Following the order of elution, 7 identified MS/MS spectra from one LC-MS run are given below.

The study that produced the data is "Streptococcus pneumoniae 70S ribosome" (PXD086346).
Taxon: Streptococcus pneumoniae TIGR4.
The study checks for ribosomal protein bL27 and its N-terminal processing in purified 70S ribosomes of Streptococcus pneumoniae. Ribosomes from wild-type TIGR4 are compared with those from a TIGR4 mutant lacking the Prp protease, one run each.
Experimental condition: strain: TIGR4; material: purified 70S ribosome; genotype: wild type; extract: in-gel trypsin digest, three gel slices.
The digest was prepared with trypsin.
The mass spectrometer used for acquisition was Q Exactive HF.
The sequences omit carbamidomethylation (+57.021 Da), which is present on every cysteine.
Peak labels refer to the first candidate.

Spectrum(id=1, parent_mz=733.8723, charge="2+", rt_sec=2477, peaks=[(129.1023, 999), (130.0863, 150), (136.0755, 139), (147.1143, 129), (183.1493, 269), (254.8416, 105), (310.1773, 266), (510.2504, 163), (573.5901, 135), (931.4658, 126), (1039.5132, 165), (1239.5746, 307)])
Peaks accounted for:
m/z 147.1143: y1 +K
m/z 310.1773: y2 +Y
m/z 510.2504: y4 +EA
m/z 1039.5132: y9
m/z 1239.5746: y11 +AE
m/z 129.1023: y1-H2O
m/z 130.0863: y1-NH3
m/z 136.0755: immonium Y
Putative peptide: KVAEAELTDEAYK
Match confidence: fairly high
Modified residues: none | Formula: C64H103N15O24 | Calculated mass: 1465.7300 Da | Observed mass: 1465.730 Da

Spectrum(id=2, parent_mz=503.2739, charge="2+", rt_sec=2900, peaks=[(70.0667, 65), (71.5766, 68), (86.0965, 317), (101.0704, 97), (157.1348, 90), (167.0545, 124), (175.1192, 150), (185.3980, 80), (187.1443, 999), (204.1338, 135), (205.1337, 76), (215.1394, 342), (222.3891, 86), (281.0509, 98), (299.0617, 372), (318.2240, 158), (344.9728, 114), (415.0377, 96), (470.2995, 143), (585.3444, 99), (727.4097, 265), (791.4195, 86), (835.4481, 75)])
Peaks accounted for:
m/z 175.1192: y1 +R
m/z 791.4195: y7
m/z 215.1394: b2 +TL
m/z 727.4097: y7-CH4SO
m/z 187.1443: a2
m/z 86.0965: immonium L/I
Putative peptide: TLAADVIM[Oxidation]R
Match confidence: fairly high
Modified residues: oxidation on M8 | Formula: C42H76N12O14S | Calculated mass: 1004.5325 Da | Observed mass: 1004.533 Da

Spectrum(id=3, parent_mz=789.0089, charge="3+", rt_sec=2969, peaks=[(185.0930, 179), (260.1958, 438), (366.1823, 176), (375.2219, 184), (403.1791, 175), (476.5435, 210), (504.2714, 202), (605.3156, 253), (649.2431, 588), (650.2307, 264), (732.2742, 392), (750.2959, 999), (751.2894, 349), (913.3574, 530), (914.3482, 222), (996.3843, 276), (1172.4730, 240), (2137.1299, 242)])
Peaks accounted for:
m/z 260.1958: y2 +LK
m/z 375.2219: y3 +D
m/z 504.2714: y4 +E
m/z 605.3156: y5 +T
m/z 403.1791: b3 +RMD
m/z 649.2431: b5 +MD
m/z 750.2959: b6 +T
m/z 913.3574: b7 +Y
m/z 1172.4730: b10 +TTG
m/z 732.2742: b6-H2O
m/z 996.3843: b8-H2O
Putative peptide: RMDMDTYTTGANQM[Oxidation]QTEDLK
Match confidence: fairly high
Modified residues: oxidation on M14 | Formula: C94H153N27O38S3 | Calculated mass: 2364.0032 Da | Observed mass: 2364.005 Da

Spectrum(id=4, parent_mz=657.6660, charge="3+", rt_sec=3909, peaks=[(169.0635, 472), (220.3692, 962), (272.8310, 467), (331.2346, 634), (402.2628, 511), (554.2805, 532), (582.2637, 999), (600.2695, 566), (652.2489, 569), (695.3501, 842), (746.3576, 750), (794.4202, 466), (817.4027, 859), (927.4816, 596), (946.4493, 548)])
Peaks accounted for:
m/z 331.2346: y3 +ALK
m/z 746.3576: y7
m/z 817.4027: y8 +A
m/z 946.4493: y9 +E
m/z 600.2695: b5
m/z 169.0635: b2-H2O
m/z 582.2637: b5-H2O
m/z 695.3501: b6-H2O
m/z 794.4202: b7-H2O
Putative peptide: EGLYHIVNVEANDDAALK
Match confidence: fairly high
Modified residues: none | Formula: C86H135N23O30 | Calculated mass: 1969.9745 Da | Observed mass: 1969.976 Da

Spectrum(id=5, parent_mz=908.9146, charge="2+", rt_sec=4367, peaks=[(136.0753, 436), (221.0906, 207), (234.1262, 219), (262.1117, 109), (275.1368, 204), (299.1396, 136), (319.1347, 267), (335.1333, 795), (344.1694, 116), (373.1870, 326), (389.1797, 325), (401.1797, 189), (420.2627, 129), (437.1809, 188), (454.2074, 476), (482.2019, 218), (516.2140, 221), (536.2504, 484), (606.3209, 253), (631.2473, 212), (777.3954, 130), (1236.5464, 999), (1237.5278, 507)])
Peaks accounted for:
m/z 606.3209: y5
m/z 1236.5464: y11
m/z 221.0906: b2 +YG
m/z 335.1333: b3 +N
m/z 482.2019: b4 +F
m/z 454.2074: a4
m/z 373.1870: int(WSV)
m/z 136.0753: immonium Y
Putative peptide: YGNFVPSMAEDWSVSK
Match confidence: fairly high
Modified residues: none | Formula: C82H117N19O26S | Calculated mass: 1815.8138 Da | Observed mass: 1815.815 Da

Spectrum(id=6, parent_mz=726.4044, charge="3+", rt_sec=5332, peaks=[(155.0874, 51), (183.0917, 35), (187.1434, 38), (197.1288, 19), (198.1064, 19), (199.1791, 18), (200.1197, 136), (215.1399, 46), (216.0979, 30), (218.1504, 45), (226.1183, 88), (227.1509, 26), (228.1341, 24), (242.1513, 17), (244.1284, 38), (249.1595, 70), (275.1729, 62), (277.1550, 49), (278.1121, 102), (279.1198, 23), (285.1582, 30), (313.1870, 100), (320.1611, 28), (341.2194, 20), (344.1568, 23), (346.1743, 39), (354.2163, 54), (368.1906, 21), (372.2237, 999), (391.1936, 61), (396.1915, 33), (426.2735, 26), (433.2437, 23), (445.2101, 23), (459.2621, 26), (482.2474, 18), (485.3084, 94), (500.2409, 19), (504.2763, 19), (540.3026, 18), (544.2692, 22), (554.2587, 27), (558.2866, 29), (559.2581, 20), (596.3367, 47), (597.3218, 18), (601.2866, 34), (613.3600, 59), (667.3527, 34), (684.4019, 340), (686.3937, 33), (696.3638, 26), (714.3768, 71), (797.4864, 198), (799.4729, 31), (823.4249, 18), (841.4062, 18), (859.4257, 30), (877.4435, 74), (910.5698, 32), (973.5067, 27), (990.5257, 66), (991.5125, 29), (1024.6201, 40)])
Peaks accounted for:
m/z 218.1504: y2 +AK
m/z 275.1729: y3 +G
m/z 372.2237: y4 +P
m/z 485.3084: y5 +I
m/z 613.3600: y6 +Q
m/z 684.4019: y7 +A
m/z 797.4864: y8 +I
m/z 910.5698: y9 +L
m/z 1024.6201: y10 +N
m/z 215.1399: b2 +IT
m/z 558.2866: b5 +SQQ
m/z 714.3768: b7 +GV
m/z 877.4435: b8 +Y
m/z 990.5257: b9 +L
m/z 354.2163: y4-H2O
m/z 596.3367: y6-NH3
m/z 197.1288: b2-H2O
m/z 696.3638: b7-H2O
m/z 859.4257: b8-H2O
m/z 973.5067: b9-NH3
m/z 187.1434: a2
m/z 216.0979: int(SQ)
m/z 226.1183: int(PGA)
m/z 228.1341: int(NL)
m/z 242.1513: int(QI)
m/z 249.1595: int(YL-CO)
m/z 277.1550: int(YL)
m/z 278.1121: int(YN)
m/z 285.1582: int(QGV)
m/z 313.1870: int(IAQ)
m/z 320.1611: int(GVY)
m/z 341.2194: int(NLI)
m/z 344.1568: int(SQQ)
m/z 426.2735: int(LIAQ)
m/z 433.2437: int(GVYL)
m/z 554.2587: int(YLYN)
Putative peptide: ITSQQGVYLYNLIAQIPGAK
Match confidence: high
Modified residues: none | Formula: C100H161N25O29 | Calculated mass: 2176.1892 Da | Observed mass: 2176.191 Da

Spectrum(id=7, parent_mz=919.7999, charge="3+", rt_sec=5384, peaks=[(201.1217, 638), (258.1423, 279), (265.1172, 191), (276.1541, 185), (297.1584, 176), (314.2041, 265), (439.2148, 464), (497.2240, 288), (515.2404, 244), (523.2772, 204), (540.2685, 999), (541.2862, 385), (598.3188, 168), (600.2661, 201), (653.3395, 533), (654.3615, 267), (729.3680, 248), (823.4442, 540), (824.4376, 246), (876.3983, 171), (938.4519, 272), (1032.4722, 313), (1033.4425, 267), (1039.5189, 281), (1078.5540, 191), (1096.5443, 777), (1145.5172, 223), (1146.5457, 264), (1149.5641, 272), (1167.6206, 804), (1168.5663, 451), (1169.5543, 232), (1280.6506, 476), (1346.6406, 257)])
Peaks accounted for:
m/z 276.1541: y2 +EK
m/z 439.2148: y3 +Y
m/z 540.2685: y4 +T
m/z 653.3395: y5 +I
m/z 823.4442: y7 +GI
m/z 1039.5189: y9 +TD
m/z 1096.5443: y10 +G
m/z 1280.6506: y12 +LA
m/z 201.1217: b2 +SL
m/z 314.2041: b3 +L
m/z 876.3983: b9
m/z 258.1423: y2-H2O
m/z 1078.5540: y10-H2O
m/z 1149.5641: y11-H2O
m/z 541.2862: b6-H2O
m/z 598.3188: b7-H2O
m/z 729.3680: b8-H2O
m/z 1032.4722: b11-H2O
m/z 1145.5172: b12-H2O
m/z 1346.6406: b14-H2O
m/z 265.1172: int(TY)
Putative peptide: SLLGTSGMESSLNSILAGTDGIITYEK
Match confidence: fairly high
Modified residues: none | Formula: C118H197N29O44S | Calculated mass: 2756.3790 Da | Observed mass: 2756.378 Da